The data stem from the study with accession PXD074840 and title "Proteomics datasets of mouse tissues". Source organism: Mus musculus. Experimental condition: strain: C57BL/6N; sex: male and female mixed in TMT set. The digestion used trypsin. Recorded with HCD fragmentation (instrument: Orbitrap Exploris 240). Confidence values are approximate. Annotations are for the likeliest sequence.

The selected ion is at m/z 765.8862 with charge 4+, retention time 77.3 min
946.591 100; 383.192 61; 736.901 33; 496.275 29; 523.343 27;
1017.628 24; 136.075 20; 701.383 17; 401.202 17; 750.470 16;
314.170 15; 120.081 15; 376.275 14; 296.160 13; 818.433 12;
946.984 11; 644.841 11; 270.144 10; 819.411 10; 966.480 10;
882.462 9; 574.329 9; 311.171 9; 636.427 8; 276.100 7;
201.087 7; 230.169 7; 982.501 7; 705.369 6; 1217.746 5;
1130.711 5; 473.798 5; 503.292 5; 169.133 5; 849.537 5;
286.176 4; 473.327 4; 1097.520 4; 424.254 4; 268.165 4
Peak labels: 503.29 = y4, 574.33 = y5 +A, 705.37 = y6 +M, 819.41 = y7 +N, 966.48 = y8 +F, 1097.52 = y9 +M, 644.84 = b9²⁺, 701.38 = b10²⁺ +L, 736.90 = b11²⁺ +A, 818.43 = b12²⁺ +Y, 882.46 = b13²⁺ +Q, 946.98 = b14²⁺ +E, 982.50 = b15²⁺ +A, 401.20 = y7-H2O²⁺, 268.17 = int. VVS-H2O, 286.18 = int. VVS, 296.16 = int. ELA-H2O, 314.17 = int. ELA, 120.08 = Imm-F, 136.08 = Imm-Y, 230.17 = whole tag
Best candidate: [+229.1629]-MVVSREEVELAYQEAMFNMATLNR (99%)
Molecular formula: C129[13C]4H215N34[15N]O41S3 | Theoretical neutral mass: 3059.5081 Da | Matched intensity: 41% | Protein's organism: Mus musculus | Observed mass: 3059.516 Da